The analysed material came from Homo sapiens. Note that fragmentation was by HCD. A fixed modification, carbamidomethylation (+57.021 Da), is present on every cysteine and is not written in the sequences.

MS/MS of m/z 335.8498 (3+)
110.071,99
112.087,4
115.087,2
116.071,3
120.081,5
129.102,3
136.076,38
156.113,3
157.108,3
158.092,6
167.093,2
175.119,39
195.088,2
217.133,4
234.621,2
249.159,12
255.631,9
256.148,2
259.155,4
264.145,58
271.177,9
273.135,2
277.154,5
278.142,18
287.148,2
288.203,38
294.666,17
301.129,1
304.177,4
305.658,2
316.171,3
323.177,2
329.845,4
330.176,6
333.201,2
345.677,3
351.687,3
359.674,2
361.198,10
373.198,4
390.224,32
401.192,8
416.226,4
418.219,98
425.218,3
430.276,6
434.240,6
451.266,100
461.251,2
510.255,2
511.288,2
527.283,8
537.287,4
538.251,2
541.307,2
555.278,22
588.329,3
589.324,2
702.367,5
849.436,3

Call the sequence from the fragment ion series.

The uncharged mass of the precursor at m/z 335.8498 (3+) is 1004.528 Da.

y-ion series, C-terminus onward, starting at 19.018 (water plus a proton):
y1 175.119: +156.101 = R
y2 288.203: +113.084 = L/I
y3 451.266: +163.063 = Y
y4 588.329: +137.063 = H
y(n) 702.367: +114.038 = perhaps N, or G + G
y(n) 849.436: +147.069 = F
The last y ion falls 156.10 short of MH+, which corresponds to R

The b series is read from the N-terminus and starts from a proton (1.007):
b2 304.177: +303.170 = a mass that would fit F + R
b3 361.198: +57.021 = G
b4 418.219: +57.021 = G
b5 555.278: +137.059 = H
From the end of the b ladder to the whole peptide (MH+, less water): 432.25 = a gap of unknown composition

Matched peptide: RFGGHYLR. Calculated mass: 1004.530 Da. These steps cannot tell L from I.

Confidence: 99%
Annotation:
175.119 → y1
288.203 → y2
451.266 → y3
588.329 → y4
294.666 → y4++
323.177 → y5++
702.367 → y6
351.687 → y6++
849.436 → y7
425.218 → y7++
304.177 → b2
361.198 → b3
418.219 → b4
555.278 → b5
278.142 → b5++
359.674 → b6++
157.108 → y1-H2O
158.092 → y1-NH3
271.177 → y2-NH3
434.240 → y3-NH3
287.148 → b2-NH3
401.192 → b4-NH3
538.251 → b5-NH3
333.201 → a3
390.224 → a4
527.283 → a5
329.845 → precursor-H2O+++
330.176 → precursor-NH3+++
167.093 → GH-CO internal
195.088 → GH internal
249.159 → YL-CO internal
273.135 → HY-CO internal
277.154 → YL internal
301.129 → HY internal
110.071 → immonium H
112.087 → immonium R-NH3
120.081 → immonium F
136.076 → immonium Y